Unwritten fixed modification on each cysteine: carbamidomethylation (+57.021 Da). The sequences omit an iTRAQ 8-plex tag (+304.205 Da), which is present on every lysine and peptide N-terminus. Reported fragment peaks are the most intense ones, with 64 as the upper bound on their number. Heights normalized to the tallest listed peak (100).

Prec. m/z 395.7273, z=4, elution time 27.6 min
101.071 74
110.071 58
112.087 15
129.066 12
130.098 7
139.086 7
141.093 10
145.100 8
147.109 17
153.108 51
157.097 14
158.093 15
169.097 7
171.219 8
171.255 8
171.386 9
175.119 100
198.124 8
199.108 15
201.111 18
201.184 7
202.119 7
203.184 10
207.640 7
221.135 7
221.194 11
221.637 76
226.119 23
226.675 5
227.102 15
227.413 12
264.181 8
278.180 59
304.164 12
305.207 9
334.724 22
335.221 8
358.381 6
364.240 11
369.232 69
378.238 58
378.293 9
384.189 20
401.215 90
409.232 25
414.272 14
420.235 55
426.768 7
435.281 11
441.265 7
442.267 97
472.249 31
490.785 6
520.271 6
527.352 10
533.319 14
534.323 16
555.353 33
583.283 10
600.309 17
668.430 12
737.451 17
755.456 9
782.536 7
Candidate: HLLSPQQAPER, probability 0.99
Calculated monoisotopic mass: 1578.8785 Da
Ions assigned:
175.119: y_1
442.267: b_1
401.215: y_3
221.637: b_1++
101.071: imm. Q
369.232: b_4-H2O++
278.180: b_2++
378.238: b_4++
110.071: imm. H
555.353: b_2
472.249: y_4
226.119: internal PQ
334.724: b_3++
384.189: y_3-NH3
201.111: y_3++
737.451: b_4-H2O
600.309: y_5
227.102: internal PE
112.087: imm. R-NH3
199.108: internal PE-CO
158.093: y_1-NH3
414.272: a_1
668.430: b_3
304.164: y_2
527.352: a_2
583.283: y_5-NH3
198.124: internal PQ-CO
426.768: b_5++
169.097: internal AP

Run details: Species sampled: Capra hircus. Conditions of this sample: strain: Anhui white goat; material: ovary; itraq mix: prepubertal and pubertal ovaries. The proteins were cleaved with trypsin. Source instrument: Q Exactive HF.